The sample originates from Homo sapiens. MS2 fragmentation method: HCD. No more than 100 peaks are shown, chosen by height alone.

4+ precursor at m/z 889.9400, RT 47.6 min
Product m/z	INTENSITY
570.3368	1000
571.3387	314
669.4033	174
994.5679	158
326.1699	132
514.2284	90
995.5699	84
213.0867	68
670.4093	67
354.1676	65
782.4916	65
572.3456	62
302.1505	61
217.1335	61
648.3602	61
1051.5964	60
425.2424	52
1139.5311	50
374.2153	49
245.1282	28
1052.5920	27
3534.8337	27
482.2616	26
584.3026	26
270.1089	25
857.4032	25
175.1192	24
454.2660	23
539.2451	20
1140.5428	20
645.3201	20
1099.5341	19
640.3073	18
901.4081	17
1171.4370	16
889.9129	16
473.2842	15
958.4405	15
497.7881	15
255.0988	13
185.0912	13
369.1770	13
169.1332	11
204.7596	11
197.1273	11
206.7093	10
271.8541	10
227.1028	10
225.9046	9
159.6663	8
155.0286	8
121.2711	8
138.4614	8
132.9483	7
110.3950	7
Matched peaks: {"169.1332": "internal VP-CO", "175.1192": "y1", "185.0912": "internal SP", "197.1273": "internal VP", "213.0867": "internal PD", "217.1335": "internal PF-CO", "227.1028": "internal PE", "245.1282": "internal PF", "255.0988": "b2-CH4SO", "270.1089": "internal GPD", "302.1505": "internal PFG", "326.1699": "internal PDL", "354.1676": "b3-CH4SO", "369.1770": "internal PEAA", "374.2153": "y3", "425.2424": "internal PDLV", "473.2842": "y4", "497.7881": "y9++", "514.2284": "internal PFGPD", "539.2451": "b5-CH4SO", "570.3368": "y5", "571.3387": "y5 isotope", "572.3456": "y5 2nd isotope", "648.3602": "y12++", "669.4033": "y6", "670.4093": "y6 isotope", "782.4916": "y7", "994.5679": "y9", "995.5699": "y9 isotope", "1051.5964": "y10", "1052.5920": "y10 isotope", "1139.5311": "b11-CH4SO", "1140.5428": "b11-CH4SO isotope"}
Possible peptides:
#1 (ac)-M(ox)EVGQTGSQNLTTGTDKPEAASPFGPDLVPVAQR - high, 90%
Modified residues: acetylation on the N-terminus and oxidation on M1
Chemical formula: C151H242N42O55S
Mass error: +4.4 ppm
Observed mass: 3555.731 Da